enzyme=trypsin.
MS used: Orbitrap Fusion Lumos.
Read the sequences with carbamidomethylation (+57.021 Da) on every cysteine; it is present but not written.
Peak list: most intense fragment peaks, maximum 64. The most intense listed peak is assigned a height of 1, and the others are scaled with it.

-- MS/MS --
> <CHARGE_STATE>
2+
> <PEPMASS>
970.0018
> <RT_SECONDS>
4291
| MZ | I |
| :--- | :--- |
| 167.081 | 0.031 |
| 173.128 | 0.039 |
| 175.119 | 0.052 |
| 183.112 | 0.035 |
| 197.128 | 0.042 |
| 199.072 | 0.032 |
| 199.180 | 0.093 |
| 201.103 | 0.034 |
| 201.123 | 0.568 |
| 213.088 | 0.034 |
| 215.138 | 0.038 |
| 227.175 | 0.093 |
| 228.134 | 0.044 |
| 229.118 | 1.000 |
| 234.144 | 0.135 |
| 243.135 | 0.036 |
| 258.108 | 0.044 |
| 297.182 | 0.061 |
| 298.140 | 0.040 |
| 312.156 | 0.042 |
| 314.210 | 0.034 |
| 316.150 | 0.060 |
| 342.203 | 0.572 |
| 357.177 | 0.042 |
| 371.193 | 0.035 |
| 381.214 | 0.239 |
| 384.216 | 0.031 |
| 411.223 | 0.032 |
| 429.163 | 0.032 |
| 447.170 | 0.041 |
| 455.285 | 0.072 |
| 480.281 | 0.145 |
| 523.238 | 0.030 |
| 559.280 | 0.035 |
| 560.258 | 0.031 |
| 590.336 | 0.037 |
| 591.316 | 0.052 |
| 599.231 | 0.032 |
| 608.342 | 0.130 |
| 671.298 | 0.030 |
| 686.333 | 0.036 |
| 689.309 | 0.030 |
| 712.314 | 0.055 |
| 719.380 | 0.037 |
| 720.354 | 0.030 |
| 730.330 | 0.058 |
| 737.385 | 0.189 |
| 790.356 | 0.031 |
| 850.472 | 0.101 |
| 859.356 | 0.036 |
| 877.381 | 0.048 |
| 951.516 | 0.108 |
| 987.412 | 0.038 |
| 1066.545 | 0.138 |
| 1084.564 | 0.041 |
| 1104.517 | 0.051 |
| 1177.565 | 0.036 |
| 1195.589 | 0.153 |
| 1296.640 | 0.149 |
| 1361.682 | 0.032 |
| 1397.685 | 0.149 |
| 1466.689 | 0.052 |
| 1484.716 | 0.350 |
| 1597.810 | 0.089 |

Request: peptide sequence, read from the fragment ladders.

The precursor at m/z 970.0018, charge 2+, has a neutral mass of 1937.989 Da.

y ladder from the C-terminus, baseline water + proton = 19.018:
y2 234.144: +215.126 = a gap that fits K + S (order open)
y3 381.214: +147.070 = F
y4 480.281: +99.067 = V
y5 608.342: +128.061 = Q
y6 737.385: +129.043 = E
y7 850.472: +113.087 = L/I
y8 951.516: +101.044 = T
y9 1066.545: +115.029 = D
y10 1195.589: +129.044 = E
y11 1296.640: +101.051 = T
y12 1397.685: +101.045 = T
y13 1484.716: +87.031 = S
y14 1597.810: +113.094 = L/I
What remains between the final y ion and the whole peptide (MH+)? 341.19 = a gap, not read here

From a start of one proton (1.007), the b ions read from the N-terminal end:
b2 229.118: +228.111 = a gap that fits D + L/I, or E + V, or M + P (order open)
b3 342.203: +113.085 = L/I
b4 455.285: +113.082 = L/I

These steps get as far as <gap 228.111>LLSTTEDTLEQVF<gap 215.126>, leaving the gaps open. I and L are not distinguished.

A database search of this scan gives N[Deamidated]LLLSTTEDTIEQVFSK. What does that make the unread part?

228.111 Da is N[Deamidated]L, whose residues add up to 228.111.
215.126 Da is SK, whose residues add up to 215.127.
The whole peptide comes to 1937.983 Da, against 1937.989 measured.

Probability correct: 0.98
Marked peaks: 197.128 [internal-TI-H2O] | 199.180 [internal-LL-CO] | 201.123 [a(2)+] | 215.138 [internal-TI] | 227.175 [internal-LL] | 228.134 [internal-QV] | 229.118 [b(2)+] | 234.144 [y(2)+] | 243.135 [internal-IE] | 258.108 [internal-EQ] | 314.210 [a(3)+] | 342.203 [b(3)+] | 357.177 [internal-EQV] | 371.193 [internal-IEQ] | 381.214 [y(3)+] | 447.170 [internal-TTED] | 455.285 [b(4)+] | 480.281 [y(4)+] | 590.336 [y(5)-H2O+] | 591.316 [y(5)-NH3+] | 608.342 [y(5)+] | 719.380 [y(6)-H2O+] | 720.354 [y(6)-NH3+] | 737.385 [y(6)+] | 850.472 [y(7)+] | 951.516 [y(8)+] | 1066.545 [y(9)+] | 1195.589 [y(10)+] | 1296.640 [y(11)+] | 1397.685 [y(12)+] | 1484.716 [y(13)+] | 1597.810 [y(14)+]